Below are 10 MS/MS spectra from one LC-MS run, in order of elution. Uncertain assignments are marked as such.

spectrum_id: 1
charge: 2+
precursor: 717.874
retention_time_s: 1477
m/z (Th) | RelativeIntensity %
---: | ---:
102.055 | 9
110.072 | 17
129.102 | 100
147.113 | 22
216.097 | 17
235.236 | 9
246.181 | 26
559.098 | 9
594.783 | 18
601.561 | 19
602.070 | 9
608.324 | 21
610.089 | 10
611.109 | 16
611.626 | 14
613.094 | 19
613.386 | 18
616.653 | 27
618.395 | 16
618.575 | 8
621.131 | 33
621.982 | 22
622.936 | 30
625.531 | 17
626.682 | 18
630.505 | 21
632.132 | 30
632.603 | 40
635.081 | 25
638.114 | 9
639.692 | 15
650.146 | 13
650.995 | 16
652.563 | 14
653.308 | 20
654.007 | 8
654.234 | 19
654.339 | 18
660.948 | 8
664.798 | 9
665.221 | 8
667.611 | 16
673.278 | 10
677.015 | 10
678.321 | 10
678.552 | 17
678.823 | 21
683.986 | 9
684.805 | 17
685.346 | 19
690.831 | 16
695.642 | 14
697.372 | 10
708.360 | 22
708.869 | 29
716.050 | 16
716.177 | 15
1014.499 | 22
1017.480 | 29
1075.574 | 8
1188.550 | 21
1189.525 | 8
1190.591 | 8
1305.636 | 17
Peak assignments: y1-H2O 129.102 | precursor-NH3(2+) 708.869 | y2 246.181 | y1 147.113 | precursor-H2O(2+) 708.360 | b10 1188.550 | b10(2+) 594.783 | y11 1305.636 | y9 1075.574 | y10 1190.591
Peptide matches:
1. KDDGLQYRPDVK at M+1 (favoured)

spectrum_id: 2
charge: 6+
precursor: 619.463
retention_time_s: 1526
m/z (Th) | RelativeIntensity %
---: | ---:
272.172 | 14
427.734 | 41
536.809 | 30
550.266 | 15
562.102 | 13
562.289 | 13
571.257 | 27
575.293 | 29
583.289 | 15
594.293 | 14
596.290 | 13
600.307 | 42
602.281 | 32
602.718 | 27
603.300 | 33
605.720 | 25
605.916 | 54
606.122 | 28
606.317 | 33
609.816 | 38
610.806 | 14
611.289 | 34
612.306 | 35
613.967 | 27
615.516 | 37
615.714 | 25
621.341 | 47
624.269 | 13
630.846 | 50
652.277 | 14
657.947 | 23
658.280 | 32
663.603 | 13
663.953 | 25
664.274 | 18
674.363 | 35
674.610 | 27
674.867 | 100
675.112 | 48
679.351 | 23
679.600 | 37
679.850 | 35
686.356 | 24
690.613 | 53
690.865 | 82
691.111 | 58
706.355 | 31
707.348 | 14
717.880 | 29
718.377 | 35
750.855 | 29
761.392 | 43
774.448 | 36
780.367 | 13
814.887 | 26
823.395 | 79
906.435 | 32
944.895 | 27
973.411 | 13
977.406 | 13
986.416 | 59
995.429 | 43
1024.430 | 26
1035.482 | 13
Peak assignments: y12(2+) M+1 674.867 | b18-H2O(2+) 986.416 | y11(2+) 630.846 | y14(2+) 761.392 | b18(2+) 995.429 | y6 774.448 | y13(2+) M+1 718.377 | y12(2+) 674.363 | y9(2+) 536.809 | y13(2+) 717.880 | b17(2+) 944.895 | b18(3+) 663.953
Peptide matches:
1. EQHQHSDLDSNQTHSSGTVTSSSSTANIDDLKKR at M+1 (uncertain)

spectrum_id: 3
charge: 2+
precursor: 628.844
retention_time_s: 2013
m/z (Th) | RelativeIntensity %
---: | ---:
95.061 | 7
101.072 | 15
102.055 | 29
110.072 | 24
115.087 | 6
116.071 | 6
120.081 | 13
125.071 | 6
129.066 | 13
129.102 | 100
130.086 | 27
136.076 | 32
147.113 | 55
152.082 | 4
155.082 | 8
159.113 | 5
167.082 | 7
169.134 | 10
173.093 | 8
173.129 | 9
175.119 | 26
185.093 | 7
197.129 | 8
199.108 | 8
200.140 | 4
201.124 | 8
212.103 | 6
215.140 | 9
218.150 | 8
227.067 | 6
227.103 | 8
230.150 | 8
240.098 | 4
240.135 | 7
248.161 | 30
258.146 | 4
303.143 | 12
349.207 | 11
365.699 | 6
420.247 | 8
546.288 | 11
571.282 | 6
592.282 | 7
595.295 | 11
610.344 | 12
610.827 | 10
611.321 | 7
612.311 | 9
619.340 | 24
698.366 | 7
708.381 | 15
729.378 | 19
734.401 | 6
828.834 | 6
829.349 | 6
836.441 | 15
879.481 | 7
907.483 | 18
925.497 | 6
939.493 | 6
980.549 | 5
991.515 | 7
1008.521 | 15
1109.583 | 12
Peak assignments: y1-H2O 129.102 | y1 147.113 | imm Y 136.076 | y2 248.161 | y1-NH3 130.086 | precursor-H2O(2+) 619.340 | b7 907.483 | b5 708.381 | b6 836.441 | b8 1008.521 | imm Q 101.072 | imm F 120.081 | b2-NH3 303.143 | b9 1109.583 | b4 595.295 | y3 349.207 | b9-H2O(2+) 546.288 | y2-H2O 230.150 | y4 420.247 | a7 879.481 | b8-NH3 991.515
Peptide matches:
1. YRFQLQATTK at M+1 (secure)
Bond coverage: 6 of 9 | Organism: Homo sapiens

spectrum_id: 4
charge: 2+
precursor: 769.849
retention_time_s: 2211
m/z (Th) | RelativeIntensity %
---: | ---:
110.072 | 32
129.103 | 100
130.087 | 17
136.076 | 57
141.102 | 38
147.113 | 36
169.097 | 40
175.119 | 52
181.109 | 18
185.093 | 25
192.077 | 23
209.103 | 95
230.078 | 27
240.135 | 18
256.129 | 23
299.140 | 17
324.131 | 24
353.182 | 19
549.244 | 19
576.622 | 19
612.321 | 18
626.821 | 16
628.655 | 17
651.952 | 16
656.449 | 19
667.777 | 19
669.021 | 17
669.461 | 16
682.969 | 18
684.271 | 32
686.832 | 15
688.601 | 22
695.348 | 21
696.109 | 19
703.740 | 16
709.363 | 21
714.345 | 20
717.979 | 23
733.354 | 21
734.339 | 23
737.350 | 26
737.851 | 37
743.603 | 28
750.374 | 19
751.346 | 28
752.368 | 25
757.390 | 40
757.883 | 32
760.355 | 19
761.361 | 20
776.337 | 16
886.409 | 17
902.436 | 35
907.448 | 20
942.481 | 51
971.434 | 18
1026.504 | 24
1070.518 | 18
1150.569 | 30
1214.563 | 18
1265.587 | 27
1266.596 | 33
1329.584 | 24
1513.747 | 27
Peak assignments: b2 209.103 | y1 175.119 | precursor-CH4SO(2+) M+1 737.851 | y11-CH4SO M+1 1266.596 | imm H 110.072 | y10-CH4SO 1150.569 | y11-CH4SO 1265.587 | precursor-CH4SO(2+) 737.350 | b3 324.131 | y11 1329.584 | y7-CH4SO 907.448 | precursor-H2O(2+) 760.355 | b6-H2O 549.244 | y10 1214.563 | a2 181.109 | y8 1070.518 | y7 971.434
Peptide matches:
1. AHDGSVFTLC(+57.02)QM(+15.99)R at M+1 (favoured)

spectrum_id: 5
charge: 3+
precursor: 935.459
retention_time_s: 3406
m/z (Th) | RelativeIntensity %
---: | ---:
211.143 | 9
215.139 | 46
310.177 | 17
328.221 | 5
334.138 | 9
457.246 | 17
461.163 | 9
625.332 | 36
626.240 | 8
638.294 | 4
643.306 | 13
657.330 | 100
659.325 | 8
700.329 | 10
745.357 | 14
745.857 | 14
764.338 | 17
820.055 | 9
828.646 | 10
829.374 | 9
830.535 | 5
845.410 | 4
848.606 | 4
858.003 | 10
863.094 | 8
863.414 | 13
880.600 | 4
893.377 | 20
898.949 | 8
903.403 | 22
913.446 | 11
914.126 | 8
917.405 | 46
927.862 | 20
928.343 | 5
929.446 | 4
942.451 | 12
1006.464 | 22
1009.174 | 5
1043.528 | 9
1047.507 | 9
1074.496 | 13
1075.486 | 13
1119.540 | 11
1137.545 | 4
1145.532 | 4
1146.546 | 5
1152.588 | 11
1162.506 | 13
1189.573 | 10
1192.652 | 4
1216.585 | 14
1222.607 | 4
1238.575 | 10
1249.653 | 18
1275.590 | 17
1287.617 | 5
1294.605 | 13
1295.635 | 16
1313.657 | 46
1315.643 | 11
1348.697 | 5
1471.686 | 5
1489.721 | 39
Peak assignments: y12(2+) 657.330 | b2 215.139 | y12 1313.657 | b13 1489.721 | y9 1006.464 | y8 893.377 | y12-CH4SO 1249.653 | y7 764.338 | y12-H2O 1295.635 | b13(2+) M+1 745.857 | b13(2+) 745.357 | y11 1216.585 | y23(3+) 863.414 | y23(2+) 1294.605 | b9 1074.496 | b8-NH3 942.451 | y10 1119.540 | y17-H2O(2+) 913.446 | y11-CH4SO 1152.588 | y7-CH4SO 700.329 | y8-CH4SO 829.374 | int(PI) 211.143 | b16(2+) 898.949 | b3 328.221 | b13-H2O 1471.686 | b10 1145.532
Peptide matches:
1. TILSDDWKDAKTDPPIIEGNM(+15.99)EAAR at M+2 (probable)
Bond coverage: 10 of 24 | Organism: Homo sapiens

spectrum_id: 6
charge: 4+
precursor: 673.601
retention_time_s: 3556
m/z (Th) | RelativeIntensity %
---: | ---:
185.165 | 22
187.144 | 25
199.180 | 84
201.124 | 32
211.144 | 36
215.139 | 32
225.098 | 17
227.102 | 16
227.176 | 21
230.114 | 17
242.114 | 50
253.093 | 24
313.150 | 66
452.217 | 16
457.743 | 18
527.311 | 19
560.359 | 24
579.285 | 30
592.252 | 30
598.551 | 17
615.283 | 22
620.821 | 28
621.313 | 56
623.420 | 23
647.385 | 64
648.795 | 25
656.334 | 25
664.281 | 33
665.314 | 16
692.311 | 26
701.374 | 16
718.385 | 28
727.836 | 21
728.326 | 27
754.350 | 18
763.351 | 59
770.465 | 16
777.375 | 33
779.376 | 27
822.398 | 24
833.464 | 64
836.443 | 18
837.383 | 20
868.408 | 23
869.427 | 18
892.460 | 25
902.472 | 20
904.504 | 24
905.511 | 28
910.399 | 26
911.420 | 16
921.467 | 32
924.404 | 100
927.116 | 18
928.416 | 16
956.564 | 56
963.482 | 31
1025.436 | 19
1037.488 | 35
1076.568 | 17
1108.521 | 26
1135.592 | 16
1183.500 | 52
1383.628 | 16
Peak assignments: y14(2+) 763.351 | b9 956.564 | y10 1183.500 | y16(3+) 579.285 | y10(2+) 592.252 | y12(2+) 692.311 | y7 910.399 | y11(2+) 648.795 | b6 623.420 | y16(2+) 868.408 | y4 615.283 | y13(2+) 727.836 | y8 1025.436 | b10(2+) 527.311 | y14-H2O(2+) 754.350 | int(AAS) 230.114 | y12 1383.628 | y3 452.217
Peptide matches:
1. KKGPLVFGEPIAASLGTDGTHYW(+31.99)SK (probable)
Bond coverage: 12 of 24

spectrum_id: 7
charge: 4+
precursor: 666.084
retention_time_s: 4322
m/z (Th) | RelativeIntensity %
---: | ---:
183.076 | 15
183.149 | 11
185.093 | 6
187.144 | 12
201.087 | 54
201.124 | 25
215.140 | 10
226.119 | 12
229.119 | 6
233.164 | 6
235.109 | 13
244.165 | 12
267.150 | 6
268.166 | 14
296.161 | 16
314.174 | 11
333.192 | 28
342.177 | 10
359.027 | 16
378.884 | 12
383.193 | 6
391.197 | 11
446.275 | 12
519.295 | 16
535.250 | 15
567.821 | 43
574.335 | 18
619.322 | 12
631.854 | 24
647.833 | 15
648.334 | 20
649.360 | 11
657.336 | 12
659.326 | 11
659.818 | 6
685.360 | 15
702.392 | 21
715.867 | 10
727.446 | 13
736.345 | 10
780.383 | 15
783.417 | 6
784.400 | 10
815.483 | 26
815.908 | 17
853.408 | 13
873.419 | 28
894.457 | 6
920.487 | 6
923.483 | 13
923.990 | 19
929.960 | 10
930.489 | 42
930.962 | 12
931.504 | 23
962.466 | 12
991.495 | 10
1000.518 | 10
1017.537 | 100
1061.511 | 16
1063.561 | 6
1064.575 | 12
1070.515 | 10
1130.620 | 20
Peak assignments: y14(2+) 873.419 | y5 702.392 | y13(2+) 815.908 | y5-NH3 685.360 | y12(2+) 780.383 | y10(2+) 659.326 | y15(2+) 929.960 | y11(2+) 715.867 | b7-H2O 784.400
Peptide matches:
1. EPVTLDFLDAELEDENKEEIRR at M+1 (probable)
Bond coverage: 7 of 21

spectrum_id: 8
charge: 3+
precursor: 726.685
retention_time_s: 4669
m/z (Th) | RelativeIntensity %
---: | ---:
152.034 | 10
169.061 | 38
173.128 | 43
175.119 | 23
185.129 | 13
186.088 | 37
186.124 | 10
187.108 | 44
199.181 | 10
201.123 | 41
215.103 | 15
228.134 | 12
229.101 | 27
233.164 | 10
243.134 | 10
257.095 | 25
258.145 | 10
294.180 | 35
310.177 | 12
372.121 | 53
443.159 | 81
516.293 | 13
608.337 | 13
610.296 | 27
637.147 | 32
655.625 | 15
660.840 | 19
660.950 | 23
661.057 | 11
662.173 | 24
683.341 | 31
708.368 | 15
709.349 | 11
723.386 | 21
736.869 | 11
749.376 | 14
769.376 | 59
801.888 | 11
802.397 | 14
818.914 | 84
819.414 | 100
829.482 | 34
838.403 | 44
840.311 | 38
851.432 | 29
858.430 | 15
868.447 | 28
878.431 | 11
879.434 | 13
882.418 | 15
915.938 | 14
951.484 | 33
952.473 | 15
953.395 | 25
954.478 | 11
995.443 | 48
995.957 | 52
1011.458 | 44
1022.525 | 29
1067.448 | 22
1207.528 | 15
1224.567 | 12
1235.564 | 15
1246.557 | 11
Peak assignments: y13(2+) M+1 819.414 | y13(2+) 818.914 | b4 443.159 | y12(2+) 769.376 | b3 372.121 | y5 683.341 | y14(2+) 868.447 | a2 229.101 | b2 257.095 | y16-H2O(2+) 952.473 | y2 310.177
Peptide matches:
1. C(+39.99)LDAVVSTRHEMLPEFYK (uncertain)

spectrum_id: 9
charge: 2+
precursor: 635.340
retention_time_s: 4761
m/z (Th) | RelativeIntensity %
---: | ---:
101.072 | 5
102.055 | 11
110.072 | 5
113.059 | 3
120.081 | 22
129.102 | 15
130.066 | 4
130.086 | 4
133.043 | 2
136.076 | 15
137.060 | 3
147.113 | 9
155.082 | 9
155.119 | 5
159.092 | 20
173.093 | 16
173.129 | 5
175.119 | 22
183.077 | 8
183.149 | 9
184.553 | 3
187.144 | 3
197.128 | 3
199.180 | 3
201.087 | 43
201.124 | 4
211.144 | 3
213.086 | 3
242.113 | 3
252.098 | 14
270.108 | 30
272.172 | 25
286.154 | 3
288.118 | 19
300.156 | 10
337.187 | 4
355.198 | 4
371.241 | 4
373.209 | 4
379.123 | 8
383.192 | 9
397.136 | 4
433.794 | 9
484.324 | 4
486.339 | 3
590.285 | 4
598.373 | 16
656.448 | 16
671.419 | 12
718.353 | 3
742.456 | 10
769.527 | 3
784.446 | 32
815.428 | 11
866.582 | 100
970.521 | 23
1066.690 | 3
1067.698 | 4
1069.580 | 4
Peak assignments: b2 201.087 | y6 784.446 | y2 272.172 | y7 970.521 | y1 175.119 | imm W 159.092 | y5 598.373 | a2 173.093 | imm E 102.055 | b3 300.156 | b2-H2O 183.077 | y3 371.241 | y4 484.324
Peptide matches:
1. AEVWWNLVPR (secure)
Bond coverage: 8 of 9 | Organism: Homo sapiens

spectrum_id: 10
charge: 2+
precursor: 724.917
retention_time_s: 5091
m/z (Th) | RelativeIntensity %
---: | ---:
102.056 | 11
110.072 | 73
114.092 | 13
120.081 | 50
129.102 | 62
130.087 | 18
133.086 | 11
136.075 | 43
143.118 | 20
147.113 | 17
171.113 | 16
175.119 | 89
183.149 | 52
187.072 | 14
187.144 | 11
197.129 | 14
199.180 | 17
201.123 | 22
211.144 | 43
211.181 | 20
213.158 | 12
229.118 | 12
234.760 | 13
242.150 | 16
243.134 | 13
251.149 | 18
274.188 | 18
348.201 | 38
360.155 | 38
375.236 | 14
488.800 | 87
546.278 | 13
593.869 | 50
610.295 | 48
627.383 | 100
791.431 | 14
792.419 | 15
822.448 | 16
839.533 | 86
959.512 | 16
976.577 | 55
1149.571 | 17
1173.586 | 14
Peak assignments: y5 627.383 | y1 175.119 | y8(2+) 488.800 | y7 839.533 | imm H 110.072 | int(PL-CO) 183.149 | y10(2+) 593.869 | b5 610.295 | imm Y 136.075 | int(PL) 211.144 | int(PLH) 348.201 | b3 360.155 | int(LH) 251.149 | b7 822.448 | int(VP) 197.129 | int(IE) 243.134 | int(LV) 213.158 | imm E 102.056
Peptide matches:
1. (+27.99)-YAPLHLVPLIER (probable)
Bond coverage: 6 of 11

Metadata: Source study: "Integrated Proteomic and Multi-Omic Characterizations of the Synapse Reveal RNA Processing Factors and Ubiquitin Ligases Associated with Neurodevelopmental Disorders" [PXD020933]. Organisms in this study: Homo sapiens and Mus musculus. Recorded for this sample: strain: hiPSC-derived induced neurons; material: induced neurons; time: 3 weeks; extract: postsynaptic density fraction. The proteins were cleaved with trypsin. Instrument: Q Exactive, HCD.